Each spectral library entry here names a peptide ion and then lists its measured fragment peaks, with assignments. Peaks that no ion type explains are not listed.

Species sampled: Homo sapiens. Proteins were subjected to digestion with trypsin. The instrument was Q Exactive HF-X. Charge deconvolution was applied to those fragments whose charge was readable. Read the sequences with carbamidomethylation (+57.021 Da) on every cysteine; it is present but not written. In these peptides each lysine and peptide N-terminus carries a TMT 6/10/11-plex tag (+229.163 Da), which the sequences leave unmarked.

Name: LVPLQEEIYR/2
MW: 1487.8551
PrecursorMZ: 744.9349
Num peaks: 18
101.071 6 imm Q
102.055 10 imm E
136.076 30 imm Y
158.093 8 y1-NH3
175.119 27 y1
230.171 100 tag ion
315.260 17 a1
321.157 5 y2-NH3
339.204 7 internal PLQ
343.255 40 b1
414.329 6 a2
442.324 22 b2
451.267 5 y3
597.289 6 internal PLQEE
652.461 5 b4
1047.549 20 y8
1146.619 6 y9
1488.862 21 parent
Posterior probability: 99%

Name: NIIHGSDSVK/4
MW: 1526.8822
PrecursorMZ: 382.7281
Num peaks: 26
110.071 69 imm H
195.088 8 internal HG
203.067 2 internal SD
230.171 19 tag ion
251.151 2 internal IH
282.120 2 internal HGS
344.214 21 b1
359.250 2 y1-NH3
376.277 100 y1
397.147 6 internal HGSD
429.303 12 a2
457.298 55 b2
475.346 3 y2
542.388 6 a3
570.383 62 b3
679.447 5 a4
707.442 29 b4
764.463 15 b5
823.501 4 a6
833.484 3 b6-H2O
851.495 8 b6
948.512 5 b7-H2O
966.523 24 b7
1025.559 4 a8
1035.545 6 b8-H2O
1053.555 4 b8
Posterior probability: 99%

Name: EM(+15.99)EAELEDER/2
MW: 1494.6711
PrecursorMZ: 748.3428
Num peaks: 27
102.055 5 imm E
112.087 3 imm R-NH3
158.093 5 y1-NH3
175.119 34 y1
230.171 26 tag ion
245.078 3 internal ED
286.152 4 y2-H2O
287.136 6 y2-NH3
304.162 100 y2
331.219 18 a1
359.214 13 b1
402.163 3 y3-NH3
419.189 6 y3
442.252 4 b2-CH4SO
571.294 8 b3-CH4SO
642.332 7 b4-CH4SO
661.316 5 y5
771.375 16 b5-CH4SO
835.373 5 b5
861.396 5 y7
884.459 6 b6-CH4SO
990.440 4 y8
1013.503 5 b7-CH4SO
1073.478 8 y9-CH4SO
1128.529 23 b8-CH4SO
1192.528 3 b8
1495.679 6 parent
Posterior probability: 99%

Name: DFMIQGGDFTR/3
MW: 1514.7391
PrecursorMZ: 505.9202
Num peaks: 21
101.071 14 imm Q
104.053 15 imm M
120.081 26 imm F
158.093 9 y1-NH3
175.119 26 y1
230.078 6 internal GGD
230.171 26 tag ion
259.141 11 y2-NH3
276.167 9 y2
345.198 55 b1
423.236 32 y3
464.272 34 a2
492.267 100 b2
595.313 26 a3
623.308 80 b3
652.307 39 y6
708.397 4 a4
736.391 8 b4
762.355 12 y7-H2O
763.338 16 y7-NH3
780.366 12 y7
Posterior probability: 99%